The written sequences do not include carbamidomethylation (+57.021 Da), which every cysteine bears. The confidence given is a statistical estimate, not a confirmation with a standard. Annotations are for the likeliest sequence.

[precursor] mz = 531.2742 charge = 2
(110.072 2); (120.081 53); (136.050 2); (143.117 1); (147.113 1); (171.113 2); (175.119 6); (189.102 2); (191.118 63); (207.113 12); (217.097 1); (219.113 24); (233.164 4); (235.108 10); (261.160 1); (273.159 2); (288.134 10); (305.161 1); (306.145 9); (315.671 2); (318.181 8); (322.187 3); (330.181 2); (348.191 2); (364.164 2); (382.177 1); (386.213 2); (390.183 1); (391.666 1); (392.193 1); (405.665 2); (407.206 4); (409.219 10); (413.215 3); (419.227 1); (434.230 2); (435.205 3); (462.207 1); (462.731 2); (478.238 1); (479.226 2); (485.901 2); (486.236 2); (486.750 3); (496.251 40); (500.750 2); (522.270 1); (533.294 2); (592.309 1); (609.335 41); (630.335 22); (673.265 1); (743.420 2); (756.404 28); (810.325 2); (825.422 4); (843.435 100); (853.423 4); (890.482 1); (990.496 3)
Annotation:
843.44  y7
191.12  a2
120.08  immonium F
609.34  y5
496.25  y4
756.40  y6
219.11  b2
207.11  FS-CO internal
409.22  y3
288.13  b3-H2O
235.11  FS internal
306.15  b3
175.12  y1
825.42  y7-H2O
233.16  FL-CO internal
413.22  y7-H2O²⁺
322.19  y2
435.21  b4-H2O
486.75  y8-H2O²⁺
990.50  y8
479.23  y4-NH3
364.16  FSF-H2O internal
330.18  SFL-H2O internal
348.19  SFL internal
217.10  FS-H2O internal
522.27  precursor-H2O²⁺
305.16  y2-NH3
261.16  FL internal
478.24  y4-H2O
392.19  y3-NH3
382.18  FSF internal
592.31  y5-NH3
Shortlist:
1. AFSFLSSFR [confident]
PTMs: none
Molecular formula: C51H72N12O13
Calculated monoisotopic mass: 1060.5342 Da
Matched intensity: 85%
Order not fixed by the main ion series: none
Probably mixed in: GLFIPFPNR (2+, m/z 530.80): b2 171.11, b3 318.18, y3 386.21, y5 630.34, y6 743.42, y7 890.48

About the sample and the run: Sample conditions: run type: standard. Fragmentation = HCD. Origin: chemical peptide synthesis.